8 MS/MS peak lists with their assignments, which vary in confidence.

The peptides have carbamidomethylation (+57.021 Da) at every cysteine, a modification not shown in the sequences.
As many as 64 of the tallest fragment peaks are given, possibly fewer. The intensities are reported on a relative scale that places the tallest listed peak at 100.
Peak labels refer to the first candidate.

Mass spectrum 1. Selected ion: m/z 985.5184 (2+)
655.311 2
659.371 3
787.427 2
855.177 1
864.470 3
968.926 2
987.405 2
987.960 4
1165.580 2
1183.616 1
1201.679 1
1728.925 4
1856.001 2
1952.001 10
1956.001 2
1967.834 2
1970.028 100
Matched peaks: b6 at 655.311, y6 at 659.371, y7 at 787.427, y15^2 at 864.470, b10-H2O at 1165.580, b10 at 1183.616, y10 at 1201.679, y16 at 1856.001, prec at 1970.028
Putative peptide: NQIGNQNK[+86.0368]SIQELQAAK (35%); else something else (65%)
Observed mass: 1969.022 Da

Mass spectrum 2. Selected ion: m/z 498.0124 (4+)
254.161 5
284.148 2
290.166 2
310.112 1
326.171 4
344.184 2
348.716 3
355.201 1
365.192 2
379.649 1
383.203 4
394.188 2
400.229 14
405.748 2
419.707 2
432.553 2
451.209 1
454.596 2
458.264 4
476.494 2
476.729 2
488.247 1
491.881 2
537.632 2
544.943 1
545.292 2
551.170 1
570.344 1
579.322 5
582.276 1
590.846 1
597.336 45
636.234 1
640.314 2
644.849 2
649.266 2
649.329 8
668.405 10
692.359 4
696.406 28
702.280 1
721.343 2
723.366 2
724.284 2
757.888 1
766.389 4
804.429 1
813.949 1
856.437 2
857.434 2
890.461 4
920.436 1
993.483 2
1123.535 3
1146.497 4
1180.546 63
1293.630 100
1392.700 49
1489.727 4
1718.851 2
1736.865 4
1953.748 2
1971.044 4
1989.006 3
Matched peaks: b2 at 254.161, b4-H2O^2 at 290.166, y3-NH3 at 344.184, b3-H2O at 365.192, b3 at 383.203, y10^3 at 394.188, y7-NH3^2 at 419.707, y4 at 458.264, y5 at 545.292, b4-H2O at 579.322, b4 at 597.336, a5 at 668.405, y6 at 692.359, b5 at 696.406, b12-NH3^2 at 757.888, b12^2 at 766.389, y9 at 1123.535, y10 at 1180.546, y11 at 1293.630, y12 at 1392.700, y14-NH3 at 1718.851
Putative peptide: RPEK[+86.0368]VIGMHYFSPVDK (90%)
Bonds covered: 9 of 15
Observed mass: 1988.020 Da

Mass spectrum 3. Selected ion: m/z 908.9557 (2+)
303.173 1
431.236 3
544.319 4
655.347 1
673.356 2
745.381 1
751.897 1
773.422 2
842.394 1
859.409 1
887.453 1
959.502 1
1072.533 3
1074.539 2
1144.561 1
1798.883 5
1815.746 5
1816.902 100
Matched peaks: y2 at 303.173, y3 at 431.236, y4 at 544.319, y5-H2O at 655.347, y5 at 673.356, b6 at 745.381, b7-NH3 at 842.394, b7 at 859.409, y7 at 887.453, y9 at 1072.533, b10 at 1144.561, prec at 1816.902
Putative peptide: SDSQLK[+86.0368]NADVELQQR (40%); else something else (60%)
Observed mass: 1815.897 Da

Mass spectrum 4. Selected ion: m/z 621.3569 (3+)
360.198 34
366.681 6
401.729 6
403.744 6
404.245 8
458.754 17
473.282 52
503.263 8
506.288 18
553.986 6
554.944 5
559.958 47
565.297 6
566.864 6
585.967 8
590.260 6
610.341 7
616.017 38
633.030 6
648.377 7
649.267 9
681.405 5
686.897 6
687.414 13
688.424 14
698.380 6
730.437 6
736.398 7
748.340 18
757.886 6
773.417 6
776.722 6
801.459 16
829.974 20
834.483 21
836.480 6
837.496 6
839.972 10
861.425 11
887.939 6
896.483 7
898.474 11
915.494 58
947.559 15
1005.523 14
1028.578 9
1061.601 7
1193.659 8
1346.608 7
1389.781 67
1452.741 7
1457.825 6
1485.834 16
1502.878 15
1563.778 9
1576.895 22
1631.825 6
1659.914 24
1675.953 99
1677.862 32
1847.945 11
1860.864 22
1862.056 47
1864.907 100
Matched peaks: y3 at 360.198, y4 at 473.282, y8-NH3^2 at 506.288, y5 at 687.414, y6 at 801.459, y14-NH3^2 at 829.974, b8 at 834.483, y7-NH3 at 898.474, y7 at 915.494, b9 at 947.559, y8 at 1028.578, b10 at 1061.601, b12 at 1389.781, b13-NH3 at 1485.834, b13 at 1502.878, y13 at 1576.895, y14 at 1675.953, prec at 1862.056
Putative peptide: SVVALHNLINNK[+86.0368]IANR (90%)
Bonds covered: 8 of 15
Observed mass: 1861.049 Da

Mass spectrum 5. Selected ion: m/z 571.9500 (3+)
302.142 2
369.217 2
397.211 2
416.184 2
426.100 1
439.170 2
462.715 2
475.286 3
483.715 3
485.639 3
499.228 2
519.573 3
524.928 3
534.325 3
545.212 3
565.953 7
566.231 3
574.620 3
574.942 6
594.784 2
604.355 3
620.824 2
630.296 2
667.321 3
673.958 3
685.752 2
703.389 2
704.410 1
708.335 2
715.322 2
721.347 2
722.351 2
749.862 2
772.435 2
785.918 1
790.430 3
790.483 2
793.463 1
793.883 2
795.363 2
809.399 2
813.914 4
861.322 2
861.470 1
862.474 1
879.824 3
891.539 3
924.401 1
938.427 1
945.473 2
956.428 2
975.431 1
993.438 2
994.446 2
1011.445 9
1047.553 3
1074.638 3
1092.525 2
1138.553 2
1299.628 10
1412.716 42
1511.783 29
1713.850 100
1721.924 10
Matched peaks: b4-H2O at 397.211, internal DHW at 439.170, b8^2 at 462.715, y4 at 475.286, prec-H2O^3 at 565.953, y6 at 703.389, y7 at 790.430, y14^2 at 813.914, y8 at 861.470, y8 iso1 at 862.474, b9-H2O at 993.438, b9 at 1011.445, y9 at 1047.553, b10-H2O at 1092.525, y11 at 1299.628, y12 at 1412.716, y13 at 1511.783, prec at 1713.850
Putative peptide: SDVIDHWASVEK[+72.0211]AGK (75%); else SDVIDHWASVEKAGK[+72.0211] (15%)
Same sequence; the site is what is uncertain.
Observed mass: 1712.828 Da

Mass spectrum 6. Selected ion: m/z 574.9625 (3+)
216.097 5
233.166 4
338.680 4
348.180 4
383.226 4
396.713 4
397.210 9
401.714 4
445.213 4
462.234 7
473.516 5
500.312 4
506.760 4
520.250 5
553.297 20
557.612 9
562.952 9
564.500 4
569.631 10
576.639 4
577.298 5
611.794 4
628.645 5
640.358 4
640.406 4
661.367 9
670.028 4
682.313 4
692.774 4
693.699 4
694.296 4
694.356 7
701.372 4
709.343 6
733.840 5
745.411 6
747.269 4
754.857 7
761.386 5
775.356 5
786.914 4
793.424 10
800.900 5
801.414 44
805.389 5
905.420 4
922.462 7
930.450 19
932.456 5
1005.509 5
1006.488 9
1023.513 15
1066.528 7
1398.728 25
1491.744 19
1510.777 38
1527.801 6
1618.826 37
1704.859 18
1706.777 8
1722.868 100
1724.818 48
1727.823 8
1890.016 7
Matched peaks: b5-H2O^2 at 338.680, b6^2 at 397.210, y9-NH3^2 at 506.760, y5 at 553.297, b5 at 694.356, b6 at 793.424, y7 at 801.414, b7-NH3 at 905.420, b7 at 922.462, y8 at 930.450, b8-H2O at 1005.509, b8-NH3 at 1006.488, b8 at 1023.513, y12-H2O at 1491.744, prec at 1722.868
Putative peptide: NVEHK[+86.0368]VETFSGVYK (40%); else something else (60%)
Observed mass: 1721.866 Da

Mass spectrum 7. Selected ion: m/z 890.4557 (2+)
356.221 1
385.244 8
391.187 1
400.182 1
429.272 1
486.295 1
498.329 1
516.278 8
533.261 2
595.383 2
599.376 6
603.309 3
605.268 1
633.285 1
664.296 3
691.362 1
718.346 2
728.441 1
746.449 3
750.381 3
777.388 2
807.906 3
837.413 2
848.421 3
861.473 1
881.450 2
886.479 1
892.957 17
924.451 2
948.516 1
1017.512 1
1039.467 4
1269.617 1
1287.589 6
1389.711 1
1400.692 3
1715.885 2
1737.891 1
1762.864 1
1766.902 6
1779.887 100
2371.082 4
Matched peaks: y3 at 391.187, y5 at 533.261, b5 at 605.268, y6 at 664.296, b6 at 718.346, y7 at 777.388, y8 at 848.421, prec-H2O^2 at 881.450, b12 at 1389.711, prec at 1779.887
Putative peptide: IM[+15.9949]DQTLK[+86.0368]ALMAAEDK (40%); else something else (60%)
Observed mass: 1778.897 Da

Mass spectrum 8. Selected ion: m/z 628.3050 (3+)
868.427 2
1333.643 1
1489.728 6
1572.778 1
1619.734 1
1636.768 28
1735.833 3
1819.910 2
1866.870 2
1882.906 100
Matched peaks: y14^2 at 868.427, y10 at 1333.643, y12 at 1489.728, y13-CH4SO at 1572.778, y13-NH3 at 1619.734, y13 at 1636.768, y14 at 1735.833, prec at 1882.906
Putative peptide: FVM[+15.9949]GVNHEK[+86.0368]YDNSLK (40%); else something else (60%)
Observed mass: 1881.893 Da

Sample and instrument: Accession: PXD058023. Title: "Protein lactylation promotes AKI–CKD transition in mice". Taxon: Mus musculus. Enzymatic digestion was performed using trypsin. The measurements were made on timsTOF Pro. Fragment m/z values are singly charged equivalents where a charge could be assigned, and as recorded otherwise.